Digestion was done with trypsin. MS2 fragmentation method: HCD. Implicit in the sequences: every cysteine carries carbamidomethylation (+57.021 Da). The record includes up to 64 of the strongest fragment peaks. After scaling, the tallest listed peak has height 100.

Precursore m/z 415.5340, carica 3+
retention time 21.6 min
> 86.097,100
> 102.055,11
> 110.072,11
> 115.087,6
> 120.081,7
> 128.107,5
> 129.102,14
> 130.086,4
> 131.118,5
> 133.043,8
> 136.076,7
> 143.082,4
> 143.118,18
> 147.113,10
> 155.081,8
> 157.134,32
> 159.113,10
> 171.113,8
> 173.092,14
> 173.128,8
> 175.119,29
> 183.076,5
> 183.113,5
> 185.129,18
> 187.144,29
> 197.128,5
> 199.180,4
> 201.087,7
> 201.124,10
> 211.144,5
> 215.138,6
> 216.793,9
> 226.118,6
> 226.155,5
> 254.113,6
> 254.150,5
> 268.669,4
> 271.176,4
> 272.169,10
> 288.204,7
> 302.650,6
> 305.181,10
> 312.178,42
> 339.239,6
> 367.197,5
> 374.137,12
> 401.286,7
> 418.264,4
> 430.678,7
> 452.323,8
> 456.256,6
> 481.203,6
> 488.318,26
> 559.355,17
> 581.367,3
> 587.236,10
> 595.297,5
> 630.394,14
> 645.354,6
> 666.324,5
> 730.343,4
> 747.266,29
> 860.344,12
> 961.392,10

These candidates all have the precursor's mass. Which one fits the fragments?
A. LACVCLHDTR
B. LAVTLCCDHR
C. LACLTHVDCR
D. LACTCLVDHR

B fits best. b and y ions matched in the spectrum: 2 for A, 10 for B, 2 for C and 3 for D.

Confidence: 0.99
Labelled peaks: y1 175.119, y2 312.178, y4 587.236, y5 747.266, y5^2+ 374.137, y6 860.344, y6^2+ 430.678, y7 961.392, y7^2+ 481.203, b2 185.129, a2 157.134, int. AV-CO 143.118, int. AV 171.113, int. VT-CO 173.128, int. VT-H2O 183.113, int. TL-CO 187.144, int. TL-H2O 197.128, int. VT 201.124, int. TL 215.138, imm(L/I) 86.097, imm(H) 110.072, imm(C(cam)) 133.043